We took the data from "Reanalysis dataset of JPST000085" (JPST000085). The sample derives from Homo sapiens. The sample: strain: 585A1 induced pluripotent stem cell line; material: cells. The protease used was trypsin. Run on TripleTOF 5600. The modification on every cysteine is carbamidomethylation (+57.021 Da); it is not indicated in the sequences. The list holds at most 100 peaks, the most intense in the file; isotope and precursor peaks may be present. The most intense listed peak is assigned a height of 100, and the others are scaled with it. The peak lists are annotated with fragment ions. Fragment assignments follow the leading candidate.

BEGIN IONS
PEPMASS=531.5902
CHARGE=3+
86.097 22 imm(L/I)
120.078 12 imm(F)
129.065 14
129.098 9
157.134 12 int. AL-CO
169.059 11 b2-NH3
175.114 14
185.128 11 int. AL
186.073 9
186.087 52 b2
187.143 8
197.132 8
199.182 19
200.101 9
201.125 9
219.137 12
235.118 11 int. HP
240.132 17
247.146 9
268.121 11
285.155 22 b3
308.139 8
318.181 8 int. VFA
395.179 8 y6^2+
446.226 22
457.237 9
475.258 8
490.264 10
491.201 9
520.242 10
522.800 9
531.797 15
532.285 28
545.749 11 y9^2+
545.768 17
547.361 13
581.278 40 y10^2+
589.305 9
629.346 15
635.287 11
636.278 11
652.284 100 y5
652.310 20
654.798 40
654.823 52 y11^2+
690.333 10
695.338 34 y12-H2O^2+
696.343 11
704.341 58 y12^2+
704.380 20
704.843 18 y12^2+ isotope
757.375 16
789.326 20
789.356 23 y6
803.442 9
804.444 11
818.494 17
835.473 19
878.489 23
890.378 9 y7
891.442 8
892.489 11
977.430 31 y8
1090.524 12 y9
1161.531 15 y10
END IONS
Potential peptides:
  GQVFALSTHPYGCR, 99%
PTMs: only the fixed ones
Formula: C70H105N21O20S
Share of listed intensity explained: 49%
Backbone bonds with an ion: 8 of 13
From protein: Pumilio homolog 1 (PUM1, Q14671)
Protein positions: 995-1008
Observed mass: 1591.749 Da
Order taken from the database: G1-Q2, P10-R14